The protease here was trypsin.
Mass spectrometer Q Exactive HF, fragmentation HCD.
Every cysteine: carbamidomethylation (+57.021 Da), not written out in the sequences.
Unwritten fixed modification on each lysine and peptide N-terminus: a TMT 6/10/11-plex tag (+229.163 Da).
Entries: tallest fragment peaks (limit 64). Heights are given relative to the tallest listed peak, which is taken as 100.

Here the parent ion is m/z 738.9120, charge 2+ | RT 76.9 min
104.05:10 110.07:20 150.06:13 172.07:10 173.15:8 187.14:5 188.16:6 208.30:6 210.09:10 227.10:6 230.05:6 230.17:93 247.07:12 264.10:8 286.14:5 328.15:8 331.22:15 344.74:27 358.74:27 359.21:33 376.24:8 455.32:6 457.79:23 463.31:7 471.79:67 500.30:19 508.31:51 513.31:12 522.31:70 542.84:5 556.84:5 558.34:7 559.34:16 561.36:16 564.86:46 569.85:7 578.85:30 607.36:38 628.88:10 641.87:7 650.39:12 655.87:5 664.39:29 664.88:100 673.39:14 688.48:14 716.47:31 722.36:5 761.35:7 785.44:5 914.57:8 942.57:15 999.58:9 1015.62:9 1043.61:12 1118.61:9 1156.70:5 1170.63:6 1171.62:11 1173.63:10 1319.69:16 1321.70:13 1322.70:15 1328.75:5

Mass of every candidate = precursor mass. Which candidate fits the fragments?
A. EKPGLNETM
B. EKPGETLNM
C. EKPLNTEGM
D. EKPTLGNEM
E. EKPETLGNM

E fits best.

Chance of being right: 99%
Peak annotations:
  104.05 imm M
  150.06 y1+
  230.17 tag ion
  247.07 y2-NH3+
  264.10 y2+
  328.15 int PET
  331.22 a1+
  359.21 b1+
  471.79 b4++
  513.31 b5-H2O++
  522.31 b5++
  569.85 b6-H2O++
  578.85 b6++
  607.36 b7++
  655.87 b8-NH3++
  664.39 b8++
  688.48 a2+
  716.47 b2+
  761.35 y7+
  914.57 a4+
  942.57 b4+
  1015.62 a5+
  1043.61 b5+
  1118.61 y8+
  1156.70 b6+